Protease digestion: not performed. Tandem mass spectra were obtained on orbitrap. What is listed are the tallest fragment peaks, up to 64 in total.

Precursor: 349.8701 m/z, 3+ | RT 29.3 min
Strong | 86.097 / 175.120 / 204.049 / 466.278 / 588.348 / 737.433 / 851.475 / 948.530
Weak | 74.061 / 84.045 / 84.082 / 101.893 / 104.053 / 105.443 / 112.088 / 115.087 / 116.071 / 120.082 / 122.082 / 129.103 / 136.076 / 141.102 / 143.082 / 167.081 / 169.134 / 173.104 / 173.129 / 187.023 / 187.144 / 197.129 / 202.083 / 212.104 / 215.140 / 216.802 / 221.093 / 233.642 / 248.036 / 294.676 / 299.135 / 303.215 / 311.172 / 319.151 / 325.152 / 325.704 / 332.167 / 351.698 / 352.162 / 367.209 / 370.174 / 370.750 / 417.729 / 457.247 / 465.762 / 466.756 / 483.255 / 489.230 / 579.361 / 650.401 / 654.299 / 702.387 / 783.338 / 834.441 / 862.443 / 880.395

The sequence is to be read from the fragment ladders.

The neutral mass is 1046.588 Da for the 3+ precursor at m/z 349.8701.

y ions in order from the C-terminus, measured from water plus a proton (19.018):
y1 175.120: +156.102 = R
y2 303.215: +128.095 = K
y3 466.278: +163.063 = Y
y4 579.361: +113.083 = L/I
y5 650.401: +71.040 = A
y6 737.433: +87.032 = S
y7 851.475: +114.042 = N
y8 948.530: +97.055 = P
From the final y ion to the whole peptide (MH+): 99.07 = V

b series, N-terminal end first, starting from the mass of a proton (1.007):
b2 197.129: +196.122 = a mass that would fit P + V
b3 311.172: +114.043 = N

The matched peptide reads VPNSAIYKR and has a calculated mass of 1046.587 Da. Note that the steps do not separate L from I.

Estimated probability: 0.99
Fragment assignments: 84.08 (imm(K-NH3)); 86.10 (imm(L/I)); 112.09 (imm(R-NH3)); 136.08 (imm(Y)); 169.13 (a2); 175.12 (y1); 197.13 (b2); 202.08 (internal NS); 212.10 (internal PN); 233.64 (y3++); 299.14 (internal PNS); 303.22 (y2); 311.17 (b3); 325.70 (y5++); 370.17 (internal PNSA); 417.73 (y7-NH3++); 465.76 (y8-H2O++); 466.28 (y3); 483.26 (internal PNSAI); 579.36 (y4); 650.40 (y5); 737.43 (y6); 834.44 (y7-NH3); 851.48 (y7); 948.53 (y8)